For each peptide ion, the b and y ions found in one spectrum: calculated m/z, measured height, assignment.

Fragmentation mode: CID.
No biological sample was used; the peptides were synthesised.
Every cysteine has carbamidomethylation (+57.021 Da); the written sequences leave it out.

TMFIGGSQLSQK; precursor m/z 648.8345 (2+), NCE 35
233.095 20 b2
275.171 2 y2
345.693 1 y6²⁺
362.203 19 y3
374.203 3 y7²⁺
380.164 36 b3
402.714 1 y8²⁺
459.256 3 y9²⁺
475.287 10 y4
493.248 24 b4
532.790 58 y10²⁺
550.269 11 b5
598.311 3 y11²⁺
603.346 9 y5
607.291 4 b6
690.378 9 y6
694.323 1 b7
747.400 26 y7
804.421 100 y8
822.381 6 b8
917.505 45 y9
935.466 17 b9
1022.498 5 b10
1064.573 37 y10
1150.556 12 b11

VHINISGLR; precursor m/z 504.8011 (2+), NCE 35
175.119 1 y1
216.632 1 y4²⁺
237.135 48 b2
345.224 5 y3
350.219 29 b3
432.257 14 y4
455.267 59 y8²⁺
464.262 3 b4
545.341 8 y5
577.346 7 b5
659.383 44 y6
664.378 2 b6
772.468 100 y7
834.483 2 b8

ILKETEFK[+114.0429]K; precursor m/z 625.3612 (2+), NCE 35
227.175 2 b2
242.660 2 b4²⁺
355.270 3 b3
389.251 5 y2
484.313 16 b4
512.277 100 y7²⁺
536.319 18 y3
552.308 1 b8²⁺
568.819 29 y8²⁺
585.361 3 b5
665.362 7 y4
714.403 8 b6
766.409 29 y5
861.472 3 b7
895.452 37 y6
1023.547 19 y7
1103.609 9 b8

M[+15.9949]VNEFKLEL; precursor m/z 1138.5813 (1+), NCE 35
361.154 2 b3
374.229 2 y3
490.197 14 b4
502.324 18 y4
637.265 27 b5
649.392 17 y5
765.360 12 b6
778.435 5 y6
878.444 77 b7
892.477 14 y7
991.546 2 y8
1007.487 100 b8

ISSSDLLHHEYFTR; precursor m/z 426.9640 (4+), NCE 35
175.119 1 y1
201.123 5 b2
276.167 1 y2
405.880 6 y9³⁺
473.233 3 y11³⁺
490.214 2 b5
495.233 8 y7²⁺
502.244 62 y12³⁺
531.255 100 y13³⁺
551.775 4 y8²⁺
586.298 1 y4
608.317 1 y9²⁺
665.831 3 y10²⁺
709.347 5 y11²⁺

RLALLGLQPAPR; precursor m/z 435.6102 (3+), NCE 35
171.118 2 b3²⁺
175.119 4 y1
220.634 27 y4²⁺
227.660 1 b4²⁺
272.172 9 y2
284.664 11 y5²⁺
312.713 5 b6²⁺
341.230 4 b3
343.209 4 y3
369.255 100 b7²⁺
369.716 43 y7²⁺
426.259 2 y8²⁺
440.262 67 y4
454.314 5 b4
481.811 2 b9²⁺
482.801 2 y9²⁺
517.329 3 b10²⁺
567.398 15 b5
568.320 20 y5
624.419 33 b6
681.404 1 y6
737.503 11 b7
738.426 5 y7
865.562 11 b8

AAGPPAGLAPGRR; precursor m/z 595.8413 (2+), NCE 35
175.119 11 y1
297.156 8 b4
331.220 3 y2
335.211 2 y6²⁺
363.722 2 y7²⁺
388.242 2 y3
394.208 10 b5
399.241 100 y8²⁺
465.246 17 b6
485.294 31 y4
496.293 67 y10²⁺
508.785 59 b12²⁺
522.267 13 b7
524.804 89 y11²⁺
556.331 24 y5
560.323 33 y12²⁺
635.351 14 b8
669.415 9 y6
706.388 22 b9
726.437 15 y7
797.474 7 y8
803.441 2 b10
860.462 3 b11
894.527 13 y9
991.580 2 y10
1016.564 34 b12
1048.601 1 y11

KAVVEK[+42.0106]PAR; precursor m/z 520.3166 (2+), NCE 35
175.119 5 y1
200.139 8 b2
264.163 5 b5²⁺
299.208 16 b3
343.209 30 y3
371.216 14 y6²⁺
398.276 26 b4
420.751 2 y7²⁺
433.261 1 b8²⁺
456.269 3 y8²⁺
513.314 51 y4
527.319 8 b5
642.357 82 y5
697.424 18 b6
741.425 100 y6
794.477 1 b7
840.494 86 y7
865.514 8 b8
911.531 96 y8

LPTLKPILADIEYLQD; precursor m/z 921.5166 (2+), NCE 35
262.103 3 y2
312.192 4 b3
375.187 13 y3
425.276 8 b4
474.318 2 b9²⁺
531.832 2 b10²⁺
538.251 19 y4
553.371 24 b5
588.374 6 b11²⁺
650.424 8 b6
652.895 18 b12²⁺
667.293 13 y5
709.382 7 y12²⁺
734.427 77 b13²⁺
763.508 34 b7
765.924 6 y13²⁺
780.377 22 y6
790.969 55 b14²⁺
816.448 6 y14²⁺
854.998 100 b15²⁺
864.975 13 y15²⁺
876.592 28 b8
895.404 43 y7
947.629 36 b9
966.441 7 y8
1062.656 30 b10
1079.526 6 y9
1175.740 42 b11
1192.610 11 y10
1289.662 24 y11
1304.782 52 b12
1417.757 5 y12
1467.846 36 b13
1530.841 1 y13
1580.930 50 b14
1631.889 2 y14

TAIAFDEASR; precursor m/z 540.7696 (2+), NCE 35
173.092 11 b2
175.119 2 y1
262.151 7 y2
286.176 26 b3
333.188 6 y3
357.213 26 b4
362.667 2 y6²⁺
454.727 84 y8²⁺
462.231 8 y4
490.246 2 y9²⁺
504.282 13 b5
577.258 35 y5
619.309 5 b6
724.326 95 y6
748.351 3 b7
795.363 100 y7
819.388 6 b8
906.420 4 b9
908.447 40 y8

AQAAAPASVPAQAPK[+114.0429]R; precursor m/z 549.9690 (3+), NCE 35
200.103 17 b2
257.658 2 y3²⁺
271.140 11 b3
342.177 6 b4
413.214 14 b5
441.251 37 y7²⁺
490.785 3 y8²⁺
514.310 9 y3
534.301 2 y9²⁺
569.820 1 y10²⁺
581.304 2 b7
585.347 4 y4
618.346 62 y11²⁺
653.865 21 y12²⁺
668.336 2 b8
689.383 34 y13²⁺
713.405 3 y5
724.902 100 y14²⁺
767.405 9 b9
881.495 19 y7

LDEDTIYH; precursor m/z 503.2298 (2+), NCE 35
156.077 4 y1
229.118 49 b2
319.140 18 y2
358.161 12 b3
389.174 4 y6²⁺
432.224 13 y3
446.688 15 y7²⁺
473.188 14 b4
533.272 23 y4
574.235 5 b5
648.299 32 y5
687.320 5 b6
777.341 100 y6
850.383 4 b7
892.368 25 y7

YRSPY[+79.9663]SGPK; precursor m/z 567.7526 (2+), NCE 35
244.166 18 y2
301.187 10 y3
320.172 69 b2
364.654 2 y6²⁺
374.147 1 b5²⁺
388.219 14 y4
407.204 48 b3
408.170 8 y7²⁺
446.173 5 b7²⁺
486.221 12 y8²⁺
494.700 6 b8²⁺
504.257 2 b4
631.249 4 y5
728.302 90 y6
747.286 8 b5
815.333 100 y7
834.318 4 b6
891.340 39 b7
988.392 6 b8

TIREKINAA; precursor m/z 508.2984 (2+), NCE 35
161.092 3 y2
215.139 6 b2
275.135 6 y3
371.240 18 b3
388.219 5 y4
401.233 2 y7²⁺
428.256 22 b7²⁺
457.775 1 y8²⁺
463.775 72 b8²⁺
500.283 100 b4
516.314 2 y5
628.378 23 b5
645.357 5 y6
741.462 37 b6
801.458 8 y7
855.505 4 b7